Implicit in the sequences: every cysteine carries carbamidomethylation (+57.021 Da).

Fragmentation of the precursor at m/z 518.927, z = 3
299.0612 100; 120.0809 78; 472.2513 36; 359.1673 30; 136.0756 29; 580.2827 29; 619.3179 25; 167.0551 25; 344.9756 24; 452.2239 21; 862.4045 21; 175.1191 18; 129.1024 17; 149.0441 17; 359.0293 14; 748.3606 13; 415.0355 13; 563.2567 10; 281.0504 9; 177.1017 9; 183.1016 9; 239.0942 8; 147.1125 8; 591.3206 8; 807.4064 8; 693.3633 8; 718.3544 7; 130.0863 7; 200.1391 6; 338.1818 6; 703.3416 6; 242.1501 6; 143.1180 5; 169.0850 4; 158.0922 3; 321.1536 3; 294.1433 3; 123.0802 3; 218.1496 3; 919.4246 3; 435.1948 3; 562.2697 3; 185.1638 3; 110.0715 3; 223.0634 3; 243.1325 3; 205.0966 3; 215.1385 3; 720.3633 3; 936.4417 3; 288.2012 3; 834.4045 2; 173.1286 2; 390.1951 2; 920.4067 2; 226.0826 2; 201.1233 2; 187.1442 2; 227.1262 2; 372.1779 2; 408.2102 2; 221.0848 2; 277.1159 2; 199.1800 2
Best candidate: RSDLFENLQNYR [0.99]
Mods: none; Elemental formula: C67H103N21O22; Observed mass: 1553.759 Da; Stretches of unproven order: R1-D3
Peaks accounted for: y1 at 175.12 | y2 at 338.18 | y3 at 452.22 | y4 at 580.28 | y5 at 693.36 | y6 at 807.41 | y7 at 936.44 | b3 at 359.17 | b4 at 472.25 | b5 at 619.32 | b6 at 748.36 | b7 at 862.40 | y1-NH3 at 158.09 | y2-NH3 at 321.15 | y3-NH3 at 435.19 | y4-H2O at 562.27 | y4-NH3 at 563.26 | y7-NH3 at 919.42 | a5 at 591.32 | a6 at 720.36 | a7 at 834.40 | int(LQ) at 242.15 | int(FE) at 277.12 | imm(F) at 120.08 | imm(Y) at 136.08

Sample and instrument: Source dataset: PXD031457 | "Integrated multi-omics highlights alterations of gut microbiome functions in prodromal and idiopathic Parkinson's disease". Recorded for this sample: organism: human gut metagenome; material: feces. Cleavage enzyme: trypsin. The instrument in this experiment was Q Exactive HF.